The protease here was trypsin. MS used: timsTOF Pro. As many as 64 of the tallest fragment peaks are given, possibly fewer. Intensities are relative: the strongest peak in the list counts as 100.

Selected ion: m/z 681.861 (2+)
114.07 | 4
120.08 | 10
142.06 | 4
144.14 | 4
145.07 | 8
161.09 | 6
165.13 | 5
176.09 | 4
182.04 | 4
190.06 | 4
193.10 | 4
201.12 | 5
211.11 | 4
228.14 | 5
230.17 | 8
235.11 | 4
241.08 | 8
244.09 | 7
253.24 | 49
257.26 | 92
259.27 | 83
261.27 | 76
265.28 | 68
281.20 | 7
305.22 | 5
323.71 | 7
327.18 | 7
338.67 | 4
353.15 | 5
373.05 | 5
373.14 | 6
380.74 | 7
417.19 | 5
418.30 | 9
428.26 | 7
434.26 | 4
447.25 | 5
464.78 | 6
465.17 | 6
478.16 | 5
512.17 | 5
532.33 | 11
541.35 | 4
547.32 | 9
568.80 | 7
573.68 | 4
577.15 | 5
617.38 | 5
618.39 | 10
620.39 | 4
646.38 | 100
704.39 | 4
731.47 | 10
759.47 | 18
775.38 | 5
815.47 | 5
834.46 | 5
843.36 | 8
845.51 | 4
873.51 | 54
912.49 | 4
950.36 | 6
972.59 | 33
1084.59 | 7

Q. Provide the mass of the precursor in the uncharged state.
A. 1361.707 Da, which is the difference m/z − 1.00728 multiplied by 2.

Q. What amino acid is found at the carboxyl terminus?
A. N, that is, asparagine.

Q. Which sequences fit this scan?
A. (+304.21)-INNLNVEEN (95%)

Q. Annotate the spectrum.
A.
  418.30 b1 +(+304.21)-I
  532.33 b2 +N
  646.38 b3 +N
  759.47 b4 +L
  873.51 b5 +N
  972.59 b6 +V
  244.09 y2-H2O
  373.14 y3-H2O
  1084.59 b7-NH3
  618.39 a3
  731.47 a4

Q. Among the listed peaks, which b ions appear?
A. b1, b2, b3, b4, b5 and b6.

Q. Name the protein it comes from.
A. Melanoma-associated antigen D1 (Maged1, G3HQ41), residues 250 to 258.

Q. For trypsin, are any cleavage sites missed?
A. Zero missed sites.

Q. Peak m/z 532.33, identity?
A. The annotation at m/z 532.33 is b2, which stands for the first 2 residues (IN), charge 1+.